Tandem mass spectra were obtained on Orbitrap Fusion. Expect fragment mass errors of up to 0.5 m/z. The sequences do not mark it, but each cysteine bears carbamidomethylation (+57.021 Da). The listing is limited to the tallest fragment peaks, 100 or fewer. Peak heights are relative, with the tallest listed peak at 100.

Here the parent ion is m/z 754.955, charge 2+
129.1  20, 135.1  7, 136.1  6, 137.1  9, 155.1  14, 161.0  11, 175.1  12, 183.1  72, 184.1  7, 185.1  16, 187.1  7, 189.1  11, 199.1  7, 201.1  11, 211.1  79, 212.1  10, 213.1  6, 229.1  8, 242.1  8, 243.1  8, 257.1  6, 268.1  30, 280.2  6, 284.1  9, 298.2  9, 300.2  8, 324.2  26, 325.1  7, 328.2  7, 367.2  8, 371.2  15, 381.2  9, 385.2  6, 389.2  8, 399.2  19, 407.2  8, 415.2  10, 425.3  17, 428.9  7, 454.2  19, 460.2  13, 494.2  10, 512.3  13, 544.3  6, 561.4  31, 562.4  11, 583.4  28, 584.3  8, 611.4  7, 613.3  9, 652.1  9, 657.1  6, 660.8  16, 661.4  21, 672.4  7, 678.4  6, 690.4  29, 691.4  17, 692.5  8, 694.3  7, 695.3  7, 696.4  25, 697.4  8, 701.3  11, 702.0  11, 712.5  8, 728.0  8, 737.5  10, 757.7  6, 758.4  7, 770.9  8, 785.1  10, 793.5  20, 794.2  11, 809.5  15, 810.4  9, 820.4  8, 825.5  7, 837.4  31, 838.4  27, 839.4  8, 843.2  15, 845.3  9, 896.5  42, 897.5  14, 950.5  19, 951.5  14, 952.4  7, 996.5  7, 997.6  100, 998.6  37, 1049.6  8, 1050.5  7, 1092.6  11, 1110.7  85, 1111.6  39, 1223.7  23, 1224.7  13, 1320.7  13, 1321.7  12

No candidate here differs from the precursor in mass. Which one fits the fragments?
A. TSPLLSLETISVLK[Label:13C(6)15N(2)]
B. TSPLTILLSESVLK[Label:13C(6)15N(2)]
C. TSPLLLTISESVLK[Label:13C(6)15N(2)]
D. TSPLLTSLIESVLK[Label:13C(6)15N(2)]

(D)
Matched b and y ion counts: 13 for A, 14 for B, 14 for C and 17 for D.

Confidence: 0.99
Ions assigned: 155.1 y1, 268.1 y2, 367.2 y3, 454.2 y4, 583.4 y5, 696.4 y6, 809.5 y7, 896.5 y8, 997.6 y9, 1110.7 y10, 1223.7 y11, 1320.7 y12, 189.1 b2, 399.2 b4, 512.3 b5, 613.3 b6, 137.1 y1-H2O, 678.4 y6-H2O, 1092.6 y10-H2O, 381.2 b4-H2O, 494.2 b5-H2O, 161.0 a2, 371.2 a4, 672.4 a7, 584.3 y5 isotope, 697.4 y6 isotope, 810.4 y7 isotope, 897.5 y8 isotope, 998.6 y9 isotope, 1111.6 y10 isotope, 1224.7 y11 isotope, 1321.7 y12 isotope